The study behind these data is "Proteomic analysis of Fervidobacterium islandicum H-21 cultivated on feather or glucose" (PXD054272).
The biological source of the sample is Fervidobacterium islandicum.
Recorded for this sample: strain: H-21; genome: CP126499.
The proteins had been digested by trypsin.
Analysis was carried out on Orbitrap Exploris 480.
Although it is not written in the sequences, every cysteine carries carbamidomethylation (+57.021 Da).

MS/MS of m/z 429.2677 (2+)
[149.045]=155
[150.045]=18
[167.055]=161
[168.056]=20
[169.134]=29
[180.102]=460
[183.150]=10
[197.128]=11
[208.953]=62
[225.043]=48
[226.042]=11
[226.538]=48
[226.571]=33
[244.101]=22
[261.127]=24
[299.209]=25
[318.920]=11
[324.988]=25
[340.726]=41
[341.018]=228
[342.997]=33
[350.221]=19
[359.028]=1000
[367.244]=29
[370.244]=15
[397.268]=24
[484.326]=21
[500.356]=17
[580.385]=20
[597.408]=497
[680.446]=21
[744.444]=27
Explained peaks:
197.128: b2-CH4SO
261.127: b2
299.209: y5 2+
370.244: y3-NH3
397.268: p-CH4SO 2+
500.356: y4
580.385: y5-NH3
597.408: y5
680.446: y6-CH4SO
744.444: y6
Matches:
1. IM(+15.99)PIRVL 95%
Mods: oxidation on M2; Chemical formula: C39H72N10O9S; Calculated mass: 856.5204 Da; Precursor error: +0.5 ppm; Backbone bonds with an ion: 3 of 6; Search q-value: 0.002; Protein: S8 family serine peptidase (NA23_05775, A0AAI8CLQ9); Protein's organism: Fervidobacterium islandicum; Neutral mass: 856.521 Da; Specificity: one end was not made by the enzyme